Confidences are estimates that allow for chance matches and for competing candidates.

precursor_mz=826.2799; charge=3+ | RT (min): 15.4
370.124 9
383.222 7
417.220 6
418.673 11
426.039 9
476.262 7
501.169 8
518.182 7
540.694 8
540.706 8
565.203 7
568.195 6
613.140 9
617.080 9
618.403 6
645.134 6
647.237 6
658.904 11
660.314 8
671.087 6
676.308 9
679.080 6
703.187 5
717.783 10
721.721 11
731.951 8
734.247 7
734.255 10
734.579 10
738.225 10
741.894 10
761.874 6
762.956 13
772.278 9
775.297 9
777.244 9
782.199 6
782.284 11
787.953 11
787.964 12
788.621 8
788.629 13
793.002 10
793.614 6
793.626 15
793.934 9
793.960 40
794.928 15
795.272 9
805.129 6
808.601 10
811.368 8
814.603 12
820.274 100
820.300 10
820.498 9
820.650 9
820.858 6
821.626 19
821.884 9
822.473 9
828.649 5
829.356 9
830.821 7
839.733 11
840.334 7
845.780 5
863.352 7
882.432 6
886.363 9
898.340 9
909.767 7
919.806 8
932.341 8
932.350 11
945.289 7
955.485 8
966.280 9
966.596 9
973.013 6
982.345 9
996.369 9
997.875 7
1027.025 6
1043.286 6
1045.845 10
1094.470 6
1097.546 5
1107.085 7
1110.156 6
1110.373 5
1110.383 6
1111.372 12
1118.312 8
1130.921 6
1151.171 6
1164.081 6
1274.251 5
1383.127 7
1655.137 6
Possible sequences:
1. EEEES(+79.97)DEDFAHHS(+79.97)DNEQNR [fairly high, 90%]
PTMs: phosphorylation on S5 and phosphorylation on S13
Precursor mass error: +2.1 ppm
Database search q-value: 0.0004
Taxon: Homo sapiens
Observed mass: 2475.818 Da
Stretches of unproven order: E1-E7, F9-D14, Q17-R19
Interpreted peaks:
417.220 y3+ +QNR
660.314 y5+ +NE
717.783 y11++
775.297 y12++ +D
1043.286 b8+
966.280 b15++
830.821 y13-H2O++
996.369 y16-H3PO4++
370.124 b3-H2O+
945.289 b8-H3PO4+
1045.845 b17-H3PO4++
793.614 parent-H3PO4+++
820.274 parent-H2O+++

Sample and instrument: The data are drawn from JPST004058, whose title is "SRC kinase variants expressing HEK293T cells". Source organism: Homo sapiens. Experimental condition: strain: HEK293T; material: cell lysate; extract: TiO2 phosphopeptide enrichment. Protease: trypsin.